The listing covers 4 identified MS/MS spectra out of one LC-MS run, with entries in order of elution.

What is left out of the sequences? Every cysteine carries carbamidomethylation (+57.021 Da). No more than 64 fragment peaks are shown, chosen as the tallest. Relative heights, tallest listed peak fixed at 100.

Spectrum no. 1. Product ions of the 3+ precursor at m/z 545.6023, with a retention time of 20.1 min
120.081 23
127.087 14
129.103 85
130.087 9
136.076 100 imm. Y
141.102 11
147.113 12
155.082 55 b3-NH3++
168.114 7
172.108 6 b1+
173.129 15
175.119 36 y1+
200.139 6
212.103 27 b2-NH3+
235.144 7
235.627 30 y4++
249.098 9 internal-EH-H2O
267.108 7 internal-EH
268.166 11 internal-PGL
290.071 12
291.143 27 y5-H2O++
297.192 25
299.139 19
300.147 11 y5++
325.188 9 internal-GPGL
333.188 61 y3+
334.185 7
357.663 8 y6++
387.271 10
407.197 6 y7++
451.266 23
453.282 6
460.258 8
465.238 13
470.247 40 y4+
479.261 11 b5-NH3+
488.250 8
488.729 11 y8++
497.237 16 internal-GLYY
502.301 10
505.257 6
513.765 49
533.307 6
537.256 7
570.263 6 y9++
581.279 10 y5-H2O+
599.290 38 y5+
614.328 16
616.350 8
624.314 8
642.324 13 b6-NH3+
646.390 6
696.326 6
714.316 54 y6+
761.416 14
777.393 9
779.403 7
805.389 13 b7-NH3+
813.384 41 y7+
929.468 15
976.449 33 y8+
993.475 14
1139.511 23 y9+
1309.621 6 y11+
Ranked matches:
#1 (+43.01)-KGPGLYYVDEHGTR, probability 99%
Precursor mass error: +0.1 ppm; Protein: Proteasome subunit beta type-8 (PSMB8, P28062); Protein positions: 179-192

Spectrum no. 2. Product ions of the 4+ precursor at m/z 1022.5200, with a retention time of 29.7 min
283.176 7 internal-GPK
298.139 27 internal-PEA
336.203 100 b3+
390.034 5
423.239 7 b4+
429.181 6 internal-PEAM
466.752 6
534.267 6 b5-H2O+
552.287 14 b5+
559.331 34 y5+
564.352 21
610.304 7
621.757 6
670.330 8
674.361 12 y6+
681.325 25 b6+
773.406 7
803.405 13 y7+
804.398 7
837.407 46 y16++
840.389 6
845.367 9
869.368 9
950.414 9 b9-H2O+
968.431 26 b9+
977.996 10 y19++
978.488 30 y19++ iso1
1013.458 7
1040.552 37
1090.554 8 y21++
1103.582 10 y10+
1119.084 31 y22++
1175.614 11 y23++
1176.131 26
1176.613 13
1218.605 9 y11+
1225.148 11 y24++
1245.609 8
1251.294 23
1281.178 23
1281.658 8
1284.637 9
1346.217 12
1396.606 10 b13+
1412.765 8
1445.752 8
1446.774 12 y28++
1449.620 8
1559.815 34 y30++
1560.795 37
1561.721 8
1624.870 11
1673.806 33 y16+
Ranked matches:
#1 VHVSEEGTEPEAMLQVLGPKPALPAGTEDTAKEDAANRK as its M+1 isotope, probability 90%
Protein: Gelsolin (GSN, P06396); Protein positions: 258-296

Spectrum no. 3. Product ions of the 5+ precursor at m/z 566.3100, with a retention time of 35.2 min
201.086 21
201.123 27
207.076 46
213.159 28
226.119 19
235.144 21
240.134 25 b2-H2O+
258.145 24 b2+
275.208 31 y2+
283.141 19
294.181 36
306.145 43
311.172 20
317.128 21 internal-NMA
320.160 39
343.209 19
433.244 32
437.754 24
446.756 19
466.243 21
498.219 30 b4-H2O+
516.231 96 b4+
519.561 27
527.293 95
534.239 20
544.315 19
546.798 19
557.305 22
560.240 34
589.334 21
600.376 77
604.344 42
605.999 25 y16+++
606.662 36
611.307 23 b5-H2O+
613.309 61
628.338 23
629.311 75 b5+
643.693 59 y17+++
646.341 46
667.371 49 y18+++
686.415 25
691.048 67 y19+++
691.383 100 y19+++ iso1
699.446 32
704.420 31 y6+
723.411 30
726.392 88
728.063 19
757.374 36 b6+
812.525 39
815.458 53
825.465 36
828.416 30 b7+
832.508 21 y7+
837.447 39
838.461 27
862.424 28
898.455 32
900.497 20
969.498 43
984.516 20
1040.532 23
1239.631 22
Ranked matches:
#1 KEEELQAALARVEEEAAQKNMALKK, probability 90%
Precursor mass error: +8.0 ppm; Protein: Myosin-9 (MYH9, P35579); Protein positions: 1081-1105

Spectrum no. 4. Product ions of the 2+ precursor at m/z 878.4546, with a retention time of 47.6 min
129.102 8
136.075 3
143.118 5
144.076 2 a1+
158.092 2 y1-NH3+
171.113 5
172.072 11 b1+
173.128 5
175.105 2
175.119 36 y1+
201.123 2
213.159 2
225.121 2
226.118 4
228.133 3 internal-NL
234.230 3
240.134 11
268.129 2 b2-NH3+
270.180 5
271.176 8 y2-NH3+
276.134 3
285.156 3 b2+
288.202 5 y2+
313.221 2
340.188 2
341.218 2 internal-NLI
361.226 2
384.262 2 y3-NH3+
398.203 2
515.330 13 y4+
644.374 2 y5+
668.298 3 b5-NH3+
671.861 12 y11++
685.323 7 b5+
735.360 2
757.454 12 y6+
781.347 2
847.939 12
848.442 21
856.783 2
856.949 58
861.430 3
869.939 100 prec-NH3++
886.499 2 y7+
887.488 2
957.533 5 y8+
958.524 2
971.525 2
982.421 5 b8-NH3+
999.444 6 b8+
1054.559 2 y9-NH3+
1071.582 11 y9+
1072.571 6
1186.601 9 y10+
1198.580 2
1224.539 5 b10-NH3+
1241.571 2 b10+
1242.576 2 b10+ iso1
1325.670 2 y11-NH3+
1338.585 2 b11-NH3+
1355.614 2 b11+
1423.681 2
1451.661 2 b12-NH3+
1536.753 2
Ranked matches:
#1 (+43.01)-QLERDNAELENLIR, probability 99%
Precursor mass error: +2.0 ppm

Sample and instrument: Sample species: Homo sapiens. Conditions of this sample: material: lung tissue; clinical group: lung squamous cell carcinoma tumor; method: label-free LC-MS/MS, Q Exactive, basic reversed-phase fractionation; fraction: bRPLC fraction 08. The digesting enzyme was trypsin. Peptides were fragmented with HCD.